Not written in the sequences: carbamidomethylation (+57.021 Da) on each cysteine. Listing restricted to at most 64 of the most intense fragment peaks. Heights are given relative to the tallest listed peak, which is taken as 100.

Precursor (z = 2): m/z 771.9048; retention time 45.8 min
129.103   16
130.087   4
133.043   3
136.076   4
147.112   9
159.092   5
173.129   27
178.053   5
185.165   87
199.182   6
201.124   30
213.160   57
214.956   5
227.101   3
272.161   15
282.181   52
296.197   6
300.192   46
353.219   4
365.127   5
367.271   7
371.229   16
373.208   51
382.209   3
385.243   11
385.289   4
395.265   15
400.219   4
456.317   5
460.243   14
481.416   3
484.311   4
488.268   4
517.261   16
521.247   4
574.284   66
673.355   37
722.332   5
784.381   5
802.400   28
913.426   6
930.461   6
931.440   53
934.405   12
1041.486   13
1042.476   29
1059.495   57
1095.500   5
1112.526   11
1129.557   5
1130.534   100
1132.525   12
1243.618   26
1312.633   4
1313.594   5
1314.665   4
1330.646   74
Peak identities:
y1 +K	147.112
y3 +PE	373.208
y4 +S	460.243
y5 +G	517.261
y6 +G	574.284
y7 +V	673.355
y8 +Q[+0.9840]	802.400
y9 +E	931.440
y10 +Q	1059.495
y11 +A	1130.534
y12 +L	1243.618
y13 +S	1330.646
b2 +VL	213.160
b3 +S	300.192
b5 +LA	484.311
y1-H2O	129.103
y1-NH3	130.087
y8-H2O	784.381
y9-H2O	913.426
y10-H2O	1041.486
y10-NH3	1042.476
y10-H2O^2+	521.247
y11-H2O	1112.526
y13-H2O	1312.633
b3-H2O	282.181
b4-H2O	395.265
a2	185.165
a5	456.317
internal LS-CO	173.129
internal LS	201.124
internal PE	227.101
internal SLA	272.161
internal LSLA	385.243
internal SLAQ	400.219
Peptide call: VLSLAQEQ[+0.9840]VGGSPEK - confident
Chemical formula: C66H111N17O25 | Calculated monoisotopic mass: 1541.7937 Da | Cleavages seen: 12 of 14 | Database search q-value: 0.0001 | Observed mass: 1541.795 Da | Residues whose order the peaks leave open: V1-L2, P13-E14

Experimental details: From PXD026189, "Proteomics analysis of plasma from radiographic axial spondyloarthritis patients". Material from Homo sapiens was analysed. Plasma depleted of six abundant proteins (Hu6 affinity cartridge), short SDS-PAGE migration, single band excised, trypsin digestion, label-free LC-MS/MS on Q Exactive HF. Experimental condition: material: depleted plasma; treatment: adalimumab; clinical group: axial spondyloarthritis, non-responder. Digestion enzyme: trypsin. Measurements were performed with Q Exactive HF as the instrument.